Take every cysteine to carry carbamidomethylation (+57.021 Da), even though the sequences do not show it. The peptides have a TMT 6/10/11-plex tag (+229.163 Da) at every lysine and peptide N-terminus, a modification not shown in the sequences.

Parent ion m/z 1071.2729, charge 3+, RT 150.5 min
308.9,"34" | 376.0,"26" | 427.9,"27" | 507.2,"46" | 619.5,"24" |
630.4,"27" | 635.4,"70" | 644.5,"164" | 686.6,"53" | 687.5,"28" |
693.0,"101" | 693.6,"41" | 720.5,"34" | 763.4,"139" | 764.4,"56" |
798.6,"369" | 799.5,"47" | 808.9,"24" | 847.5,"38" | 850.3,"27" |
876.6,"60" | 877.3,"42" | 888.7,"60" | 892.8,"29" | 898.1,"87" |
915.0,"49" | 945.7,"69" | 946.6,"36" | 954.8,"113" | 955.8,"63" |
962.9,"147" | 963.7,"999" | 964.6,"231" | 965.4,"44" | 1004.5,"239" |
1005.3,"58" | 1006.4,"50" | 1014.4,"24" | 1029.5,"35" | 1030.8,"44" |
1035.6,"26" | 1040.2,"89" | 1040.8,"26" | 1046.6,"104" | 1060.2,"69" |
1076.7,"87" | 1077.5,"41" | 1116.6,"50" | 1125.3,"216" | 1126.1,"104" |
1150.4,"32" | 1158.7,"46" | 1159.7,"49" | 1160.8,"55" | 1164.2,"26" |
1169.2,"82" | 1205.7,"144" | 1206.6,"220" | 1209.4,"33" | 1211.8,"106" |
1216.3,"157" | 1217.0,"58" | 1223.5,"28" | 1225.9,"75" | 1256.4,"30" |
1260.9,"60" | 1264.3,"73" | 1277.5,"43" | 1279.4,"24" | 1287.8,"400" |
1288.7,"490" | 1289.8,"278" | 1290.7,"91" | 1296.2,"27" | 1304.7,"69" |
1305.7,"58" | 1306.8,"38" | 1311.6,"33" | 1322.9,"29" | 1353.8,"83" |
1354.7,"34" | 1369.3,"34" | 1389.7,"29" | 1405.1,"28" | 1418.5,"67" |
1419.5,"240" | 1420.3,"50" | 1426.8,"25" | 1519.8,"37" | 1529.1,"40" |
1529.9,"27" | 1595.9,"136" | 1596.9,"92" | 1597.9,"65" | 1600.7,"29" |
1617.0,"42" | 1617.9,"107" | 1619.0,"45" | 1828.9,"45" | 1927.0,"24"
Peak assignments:
| m/z | ion |
|---|---|
| 635.4 | y3 |
| 763.4 | y4 |
| 876.6 | y5 |
| 1076.7 | y7 |
| 1205.7 | y8 |
| 1304.7 | y9 |
| 1519.8 | y11 |
| 1617.0 | y12 |
| 808.9 | y12^2 |
| 962.9 | y15^2 |
| 686.6 | b2 |
| 1158.7 | b6 |
| 1287.8 | b7 |
| 644.5 | b7^2 |
| 693.0 | b8^2 |
| 1595.9 | b10 |
| 798.6 | b10^2 |
| 954.8 | b13^2 |
| 1004.5 | b14^2 |
| 1125.3 | b16^2 |
| 1288.7 | b19^2 |
| 1216.3 | b18-H2O^2 |
| 1206.6 | y19-NH3^2 or y19-H2O^2 |
| 687.5 | b2 M+1 |
| 764.4 | y4 M+1 |
| 1305.7 | y9 M+1 |
| 1596.9 | b10 M+1 |
Call: VKPVFEEPPNPTNVEISLQQMK 0.99
Modified residues: only the fixed ones
Calculated mass: 3210.7931 Da
Matched intensity: 43%
Backbone bonds with an ion: 13 of 21
Protein: Tropomodulin-2 (TMOD2, Q9NZR1)
Position in protein: 172-193
Observed mass: 3210.797 Da
Stretches of unproven order: V1-K2, P3-E6, P9-N10, T12-N13, Q20-K22

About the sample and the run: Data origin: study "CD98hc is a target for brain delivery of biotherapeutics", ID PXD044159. Organism: Homo sapiens. The proteins had been digested by trypsin. Peptides were fragmented with CID and the spectra were recorded on Orbitrap Fusion. The fragment scans are low resolution (about ±0.5 m/z).